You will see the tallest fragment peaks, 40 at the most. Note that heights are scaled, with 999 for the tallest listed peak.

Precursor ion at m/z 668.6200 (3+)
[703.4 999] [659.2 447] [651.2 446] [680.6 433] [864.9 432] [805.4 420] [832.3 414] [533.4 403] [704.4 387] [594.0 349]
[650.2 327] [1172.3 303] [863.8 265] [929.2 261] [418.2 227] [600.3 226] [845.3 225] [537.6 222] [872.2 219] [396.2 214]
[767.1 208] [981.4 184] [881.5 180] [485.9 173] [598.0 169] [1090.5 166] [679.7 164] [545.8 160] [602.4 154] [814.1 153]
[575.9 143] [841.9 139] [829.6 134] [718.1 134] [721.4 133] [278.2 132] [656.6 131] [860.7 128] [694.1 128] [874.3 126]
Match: NYGDLS(ph)ALEEEGLDAAEK
Chance of being right: 0.85
Next best: none
Modifications: phosphorylation on S6; Monoisotopic mass: 2002.8409 Da; Error: -1.3 ppm; Bonds covered: 10 of 17; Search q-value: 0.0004; Order taken from the database: N1-Y2, G3-L5, S6-L8, E17-K18
Fragment annotation: y4+ at 418.2; y5+ at 533.4; y7+ at 703.4; y8+ at 832.3; y10+ at 1090.5; y10++ at 545.8; y13++ at 721.4; y16++ at 863.8; b2+ at 278.2; b10+ at 1172.3; b11++ at 651.2; b12++ at 679.7; b15++ at 829.6; b16++ at 864.9; b10-H3PO4++ at 537.6; y11++ or b11-H3PO4++ at 602.4; y7+ isotope at 704.4

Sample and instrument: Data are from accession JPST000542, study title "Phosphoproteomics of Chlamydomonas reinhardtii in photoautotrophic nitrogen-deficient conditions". The study asks which phosphorylation events depend on the kinase TAR1 in Chlamydomonas reinhardtii under photoautotrophic nitrogen-deficient conditions with air containing 5% CO2. Wild type, the tar1-1 mutant and a third line (C1, probably a complemented line) were sampled at 0, 0.5 and 6 h, with four replicates each, for phosphoproteomics. Experimental condition: organism: Chlamydomonas reinhardtii; material: cells; genotype: wild type; medium: photoautotrophic, nitrogen-deficient, air with 5% CO2. Cleavage enzyme: trypsin. The mass spectrometer used for acquisition was LTQ Orbitrap. Expect fragment mass errors of up to 0.5 m/z.